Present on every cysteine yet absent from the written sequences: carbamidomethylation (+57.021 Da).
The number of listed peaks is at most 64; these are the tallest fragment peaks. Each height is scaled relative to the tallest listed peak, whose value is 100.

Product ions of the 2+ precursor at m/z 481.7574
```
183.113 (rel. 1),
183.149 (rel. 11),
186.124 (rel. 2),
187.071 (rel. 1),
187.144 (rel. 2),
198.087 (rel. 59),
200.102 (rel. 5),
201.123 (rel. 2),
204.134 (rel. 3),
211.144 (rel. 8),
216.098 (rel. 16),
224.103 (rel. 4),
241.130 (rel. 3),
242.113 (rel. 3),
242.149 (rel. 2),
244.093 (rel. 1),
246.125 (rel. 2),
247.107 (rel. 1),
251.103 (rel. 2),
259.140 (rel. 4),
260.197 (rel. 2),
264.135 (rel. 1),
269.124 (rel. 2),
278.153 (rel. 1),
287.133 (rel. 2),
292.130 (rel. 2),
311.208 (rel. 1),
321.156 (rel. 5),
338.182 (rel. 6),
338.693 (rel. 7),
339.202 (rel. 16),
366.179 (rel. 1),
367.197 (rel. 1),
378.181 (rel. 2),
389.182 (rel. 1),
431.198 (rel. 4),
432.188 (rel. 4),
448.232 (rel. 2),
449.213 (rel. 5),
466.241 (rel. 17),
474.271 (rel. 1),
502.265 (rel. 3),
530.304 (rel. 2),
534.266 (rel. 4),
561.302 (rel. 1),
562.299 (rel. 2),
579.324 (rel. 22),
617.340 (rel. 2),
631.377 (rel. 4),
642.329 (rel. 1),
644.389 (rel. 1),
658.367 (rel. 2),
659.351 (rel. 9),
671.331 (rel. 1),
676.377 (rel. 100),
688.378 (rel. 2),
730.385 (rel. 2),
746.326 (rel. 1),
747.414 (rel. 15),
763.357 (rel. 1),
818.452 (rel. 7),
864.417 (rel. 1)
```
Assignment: GSAAPLQYR, secure, 99%
Matched intensity: 82% | Backbone bonds with an ion: 6 of 8 | Protein: LIM zinc-binding domain-containing protein (LMXM_32_2640, E9B4A4) | Residues whose order the peaks leave open: G1-S2, Y8-R9
Peak annotations: 676.377 [y5] | 198.087 [b3-H2O] | 579.324 [y4] | 466.241 [y3] | 216.098 [b3] | 339.202 [internal PLQ] | 747.414 [y6] | 183.149 [internal PL-CO] | 659.351 [y5-NH3] | 211.144 [internal PL] | 338.693 [y5++] | 818.452 [y7] | 338.182 [y2] | 449.213 [y3-NH3] | 321.156 [y2-NH3] | 259.140 [a4] | 502.265 [internal PLQY] | 242.149 [internal LQ] | 562.299 [y4-NH3] | 287.133 [b4] | 269.124 [b4-H2O] | 730.385 [y6-NH3] | 448.232 [y3-H2O] | 292.130 [internal QY] | 366.179 [b5-H2O] | 264.135 [internal QY-CO]

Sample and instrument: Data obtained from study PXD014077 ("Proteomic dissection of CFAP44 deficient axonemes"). Taxonomy: Leishmania mexicana MHOM/GT/2001/U1103. Experimental condition: strain: MHOM/GT/2001/U1103 Cas9 T7; material: flagellar skeletons (axonemes) of promastigotes; genotype: parental (Cas9 T7); extract: detergent- and salt-insoluble flagellar skeleton fraction. Digestion enzyme: trypsin. Instrument and fragmentation method: Q Exactive, HCD.